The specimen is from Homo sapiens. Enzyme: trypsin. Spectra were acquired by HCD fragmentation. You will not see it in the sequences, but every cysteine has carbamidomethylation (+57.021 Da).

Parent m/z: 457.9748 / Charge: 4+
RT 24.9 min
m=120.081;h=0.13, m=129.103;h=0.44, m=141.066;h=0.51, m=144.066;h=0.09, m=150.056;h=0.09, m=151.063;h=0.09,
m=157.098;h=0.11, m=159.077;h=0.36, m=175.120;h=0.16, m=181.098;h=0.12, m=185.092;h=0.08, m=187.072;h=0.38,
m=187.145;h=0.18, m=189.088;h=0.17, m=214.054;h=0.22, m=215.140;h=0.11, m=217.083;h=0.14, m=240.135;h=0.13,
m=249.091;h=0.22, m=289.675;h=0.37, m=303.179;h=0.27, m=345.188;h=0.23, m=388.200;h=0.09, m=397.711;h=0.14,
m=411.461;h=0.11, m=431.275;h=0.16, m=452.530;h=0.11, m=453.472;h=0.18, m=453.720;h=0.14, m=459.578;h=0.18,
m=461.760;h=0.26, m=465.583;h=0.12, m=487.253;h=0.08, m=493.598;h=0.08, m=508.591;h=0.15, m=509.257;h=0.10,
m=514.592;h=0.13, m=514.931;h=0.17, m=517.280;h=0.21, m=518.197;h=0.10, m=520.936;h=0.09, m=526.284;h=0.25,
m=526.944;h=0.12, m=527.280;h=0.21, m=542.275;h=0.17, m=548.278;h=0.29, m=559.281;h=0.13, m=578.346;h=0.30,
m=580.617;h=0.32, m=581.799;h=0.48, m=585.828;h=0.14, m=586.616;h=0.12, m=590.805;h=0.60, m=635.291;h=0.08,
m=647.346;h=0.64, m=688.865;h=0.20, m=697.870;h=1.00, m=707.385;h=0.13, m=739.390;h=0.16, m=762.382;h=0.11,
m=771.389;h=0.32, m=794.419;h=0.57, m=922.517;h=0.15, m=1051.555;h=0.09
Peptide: ADTM[Oxidation]TLEEKSEFKQR
How sure: 99%
Modified residues: oxidation on M4
Elemental formula: C76H125N21O29S
Monoisotopic mass: 1827.8673 Da
Source protein: Neuronal-specific septin-3 (SEPTIN3, Q9UH03)
Location: 209-223
Organism: Homo sapiens
Residues whose order the peaks leave open: none
Annotated peaks:
m=120.081;h=0.13 (F immonium), m=129.103;h=0.44 (?), m=141.066;h=0.51 (?), m=144.066;h=0.09 (?), m=150.056;h=0.09 (?), m=151.063;h=0.09 (?),
m=157.098;h=0.11 (?), m=159.077;h=0.36 (a2), m=175.120;h=0.16 (y1), m=181.098;h=0.12 (?), m=185.092;h=0.08 (?), m=187.072;h=0.38 (b2),
m=187.145;h=0.18 (internal TL-CO), m=189.088;h=0.17 (internal DT-CO), m=214.054;h=0.22 (?), m=215.140;h=0.11 (internal TL), m=217.083;h=0.14 (internal DT), m=240.135;h=0.13 (?),
m=249.091;h=0.22 (internal TM[Oxidation]), m=289.675;h=0.37 (y4^2), m=303.179;h=0.27 (y2), m=345.188;h=0.23 (y5-H2O^2), m=388.200;h=0.09 (?), m=397.711;h=0.14 (y6^2),
m=411.461;h=0.11 (y13^4), m=431.275;h=0.16 (y3), m=452.530;h=0.11 (?), m=453.472;h=0.18 (prec-H2O^4), m=453.720;h=0.14 (prec-NH3^4), m=459.578;h=0.18 (?),
m=461.760;h=0.26 (y7^2), m=465.583;h=0.12 (y11^3), m=487.253;h=0.08 (?), m=493.598;h=0.08 (?), m=508.591;h=0.15 (?), m=509.257;h=0.10 (?),
m=514.592;h=0.13 (y12^3), m=514.931;h=0.17 (y12^3 M+1), m=517.280;h=0.21 (y8-H2O^2), m=518.197;h=0.10 (b5-H2O), m=520.936;h=0.09 (?), m=526.284;h=0.25 (y8^2),
m=526.944;h=0.12 (?), m=527.280;h=0.21 (?), m=542.275;h=0.17 (?), m=548.278;h=0.29 (y13^3), m=559.281;h=0.13 (?), m=578.346;h=0.30 (y4),
m=580.617;h=0.32 (?), m=581.799;h=0.48 (y9-H2O^2), m=585.828;h=0.14 (?), m=586.616;h=0.12 (y14^3), m=590.805;h=0.60 (y9^2), m=635.291;h=0.08 (?),
m=647.346;h=0.64 (y10^2), m=688.865;h=0.20 (y11-H2O^2), m=697.870;h=1.00 (y11^2), m=707.385;h=0.13 (y5), m=739.390;h=0.16 (y12-CH4SO^2), m=762.382;h=0.11 (y12-H2O^2),
m=771.389;h=0.32 (y12^2), m=794.419;h=0.57 (y6), m=922.517;h=0.15 (y7), m=1051.555;h=0.09 (y8)